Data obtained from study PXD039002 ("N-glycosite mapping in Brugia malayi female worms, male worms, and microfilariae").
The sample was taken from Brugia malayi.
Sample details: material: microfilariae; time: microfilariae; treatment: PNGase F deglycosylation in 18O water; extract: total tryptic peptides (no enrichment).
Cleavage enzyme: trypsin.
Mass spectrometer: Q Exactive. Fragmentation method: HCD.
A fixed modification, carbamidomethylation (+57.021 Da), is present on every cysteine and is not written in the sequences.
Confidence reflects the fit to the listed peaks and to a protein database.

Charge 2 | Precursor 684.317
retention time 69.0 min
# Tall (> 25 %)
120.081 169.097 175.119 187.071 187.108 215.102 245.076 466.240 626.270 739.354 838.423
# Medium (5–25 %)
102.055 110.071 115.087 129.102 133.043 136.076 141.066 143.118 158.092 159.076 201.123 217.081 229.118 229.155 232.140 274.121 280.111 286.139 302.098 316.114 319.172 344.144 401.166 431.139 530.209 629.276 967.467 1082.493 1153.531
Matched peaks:
y1 +R	175.119
y2 +G	232.140
y3 +S	319.172
y4 +F	466.240
y5 +C	626.270
y6 +I	739.354
y7 +V	838.423
y8 +E	967.467
y9 +D	1082.493
y10 +A	1153.531
b2 +VD	215.102
b3 +A	286.139
b4 +D	401.166
b5 +E	530.209
b6 +V	629.276
y1-17	158.092
a2	187.108
DA-28 internal	159.076
DA internal	187.071
EV-28 internal	201.123
DE-28 internal	217.081
EV internal	229.118
DE internal	245.076
IC internal	274.121
DAD internal	302.098
ADE internal	316.114
DEV internal	344.144
DADE internal	431.139
Imm-E	102.055
Imm-F	120.081
Imm-C(cam)	133.043
Assignment: VDADEVICFSGR - 0.99
Elemental formula: C57H90N16O21S; Monoisotopic mass: 1366.6187 Da; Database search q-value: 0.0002; Protein: Bm4088 (Bm4088, A0A0H5S167); Organism: Brugia malayi